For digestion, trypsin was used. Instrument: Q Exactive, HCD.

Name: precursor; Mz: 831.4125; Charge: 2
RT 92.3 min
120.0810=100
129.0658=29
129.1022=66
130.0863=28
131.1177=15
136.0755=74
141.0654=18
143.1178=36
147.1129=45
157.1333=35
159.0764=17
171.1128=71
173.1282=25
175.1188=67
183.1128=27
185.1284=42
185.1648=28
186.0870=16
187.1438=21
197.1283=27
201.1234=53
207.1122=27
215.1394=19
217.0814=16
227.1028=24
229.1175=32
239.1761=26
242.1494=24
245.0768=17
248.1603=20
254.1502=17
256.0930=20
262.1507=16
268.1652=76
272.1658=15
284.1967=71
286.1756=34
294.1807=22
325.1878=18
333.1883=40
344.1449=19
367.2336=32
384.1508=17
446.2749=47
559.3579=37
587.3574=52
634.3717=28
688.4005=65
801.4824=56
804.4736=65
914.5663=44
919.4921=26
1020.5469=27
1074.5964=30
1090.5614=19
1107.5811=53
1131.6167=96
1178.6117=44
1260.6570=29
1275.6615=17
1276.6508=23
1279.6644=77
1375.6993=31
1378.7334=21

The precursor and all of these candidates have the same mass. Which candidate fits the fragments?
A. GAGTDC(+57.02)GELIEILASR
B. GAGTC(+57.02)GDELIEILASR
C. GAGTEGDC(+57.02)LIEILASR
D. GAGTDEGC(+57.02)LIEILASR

GAGTDEGC(+57.02)LIEILASR, option D. b and y ions matched to peaks: 12 for A, 11 for B, 12 for C and 14 for D.

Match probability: 0.99
Ion assignments:
y1 175.1188
y2 262.1507
y3 333.1883
y4 446.2749
y5 559.3579
y6 688.4005
y7 801.4824
y8 914.5663
y9 1074.5964
y10 1131.6167
y11 1260.6570
y12 1375.6993
b2 129.0658
b3 186.0870
b5-H2O 384.1508